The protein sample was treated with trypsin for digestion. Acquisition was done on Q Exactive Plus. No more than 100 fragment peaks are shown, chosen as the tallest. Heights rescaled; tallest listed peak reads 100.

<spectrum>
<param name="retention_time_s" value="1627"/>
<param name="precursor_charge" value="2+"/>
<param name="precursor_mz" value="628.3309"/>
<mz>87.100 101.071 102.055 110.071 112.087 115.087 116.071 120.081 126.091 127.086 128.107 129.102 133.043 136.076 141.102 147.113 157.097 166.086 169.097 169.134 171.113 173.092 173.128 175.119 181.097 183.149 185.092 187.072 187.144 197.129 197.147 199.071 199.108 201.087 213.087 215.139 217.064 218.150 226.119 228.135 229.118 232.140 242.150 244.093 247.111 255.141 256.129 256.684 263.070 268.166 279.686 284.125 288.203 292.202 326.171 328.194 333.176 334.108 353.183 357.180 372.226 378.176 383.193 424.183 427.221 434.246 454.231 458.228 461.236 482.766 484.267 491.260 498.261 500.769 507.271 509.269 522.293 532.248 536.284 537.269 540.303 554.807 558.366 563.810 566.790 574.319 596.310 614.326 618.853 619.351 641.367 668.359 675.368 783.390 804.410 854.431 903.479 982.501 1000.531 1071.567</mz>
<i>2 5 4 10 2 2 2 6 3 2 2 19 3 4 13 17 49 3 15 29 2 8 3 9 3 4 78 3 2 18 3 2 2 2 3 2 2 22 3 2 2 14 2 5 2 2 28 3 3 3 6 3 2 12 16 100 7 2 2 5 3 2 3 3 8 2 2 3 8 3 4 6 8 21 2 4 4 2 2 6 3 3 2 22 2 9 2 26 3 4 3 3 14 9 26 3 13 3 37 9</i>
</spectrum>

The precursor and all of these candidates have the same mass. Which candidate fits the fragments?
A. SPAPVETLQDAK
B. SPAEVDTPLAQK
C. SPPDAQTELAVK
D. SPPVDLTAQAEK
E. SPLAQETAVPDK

Candidate A.

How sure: secure
Matched peaks: imm Q (101.071), imm E (102.055), y1-H2O (129.102), y1 (147.113), a2 (157.097), b2 (185.092), y2 (218.150), a3 (228.135), b3 (256.129), internal APV (268.166), internal PVE (326.171), y3 (333.176), b4 (353.183), internal LQD (357.180), internal PVET (427.221), internal TLQD (458.228), y4 (461.236), y9 2+ (500.769), y10 2+ (536.284), internal PVETL (540.303), y5 (574.319), internal PVETLQ (668.359), y6 (675.368), y7 (804.410), y8 (903.479), y9 (1000.531), y10 (1071.567)